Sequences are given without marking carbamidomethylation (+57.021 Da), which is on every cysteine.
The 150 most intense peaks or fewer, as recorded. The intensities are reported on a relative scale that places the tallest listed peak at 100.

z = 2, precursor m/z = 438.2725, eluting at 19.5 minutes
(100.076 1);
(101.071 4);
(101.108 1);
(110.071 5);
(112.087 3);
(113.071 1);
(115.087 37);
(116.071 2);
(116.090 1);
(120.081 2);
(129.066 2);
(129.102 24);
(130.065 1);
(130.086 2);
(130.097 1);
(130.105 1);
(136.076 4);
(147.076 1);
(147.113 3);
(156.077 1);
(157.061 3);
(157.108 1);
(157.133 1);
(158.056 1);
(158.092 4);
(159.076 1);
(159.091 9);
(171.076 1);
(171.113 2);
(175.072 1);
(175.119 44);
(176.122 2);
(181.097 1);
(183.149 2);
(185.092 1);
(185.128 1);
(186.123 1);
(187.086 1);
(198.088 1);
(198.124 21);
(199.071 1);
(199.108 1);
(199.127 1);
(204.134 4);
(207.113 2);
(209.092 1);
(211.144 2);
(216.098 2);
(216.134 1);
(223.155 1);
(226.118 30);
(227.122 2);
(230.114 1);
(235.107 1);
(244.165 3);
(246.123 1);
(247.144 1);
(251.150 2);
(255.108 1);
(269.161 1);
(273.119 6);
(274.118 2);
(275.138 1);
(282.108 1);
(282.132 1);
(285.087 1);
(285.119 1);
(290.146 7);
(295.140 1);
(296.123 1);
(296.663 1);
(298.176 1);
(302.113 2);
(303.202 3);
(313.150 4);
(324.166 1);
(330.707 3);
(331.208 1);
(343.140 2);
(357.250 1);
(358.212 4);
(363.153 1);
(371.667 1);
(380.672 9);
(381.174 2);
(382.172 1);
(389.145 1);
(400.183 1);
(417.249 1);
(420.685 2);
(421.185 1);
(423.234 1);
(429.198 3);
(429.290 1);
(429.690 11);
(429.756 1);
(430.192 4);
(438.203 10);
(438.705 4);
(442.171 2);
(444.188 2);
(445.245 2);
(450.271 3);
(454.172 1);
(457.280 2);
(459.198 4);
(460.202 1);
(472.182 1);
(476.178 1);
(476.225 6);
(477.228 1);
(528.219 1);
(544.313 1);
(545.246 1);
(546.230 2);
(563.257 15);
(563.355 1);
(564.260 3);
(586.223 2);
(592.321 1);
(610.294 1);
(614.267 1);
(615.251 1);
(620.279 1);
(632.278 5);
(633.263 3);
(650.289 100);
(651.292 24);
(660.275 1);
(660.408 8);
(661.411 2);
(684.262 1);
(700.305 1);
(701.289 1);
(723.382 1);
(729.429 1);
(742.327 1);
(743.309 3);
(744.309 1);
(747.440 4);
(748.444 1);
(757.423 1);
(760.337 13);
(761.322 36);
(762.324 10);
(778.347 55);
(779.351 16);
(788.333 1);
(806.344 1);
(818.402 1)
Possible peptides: {"KSPLFVGK": "highly likely"}
Modifications: none | Molecular formula: C42H70N10O10 | Matched intensity: 13% | Backbone bonds with an ion: 7 of 7
Peak identities:
y1-H2O 129.102
b2-H2O 198.124
y6 660.408
y7 747.440
y2 204.134
y4 450.271
y1 147.113
y3 303.202
y6^2 330.707
y1-NH3 130.086
y6 isotope 661.411
Imm-F 120.081
b2 216.134
y5 563.355
y2-H2O 186.123
b2-NH3 199.108
y7 isotope 748.444
b2-H2O isotope 199.127
parent-NH3^2 429.756
a1 101.108
y6^2 isotope 331.208
b7 729.429

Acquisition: Organisms in this study: Homo sapiens and Mycobacterium tuberculosis H37Rv. EBC lyophilised; 35 µg protein in 5% SDS, TCEP/chloroacetamide, S-Trap trypsin digestion; nanoLC C18 50 cm, 60 min gradient, Q Exactive HF-X DDA top12 HCD; Mascot search against human and M. tuberculosis H37Rv. The sample: material: exhaled breath condensate; extract: total protein, trypsin digest. Digest: trypsin. Measurements were performed with Q Exactive HF-X as the instrument.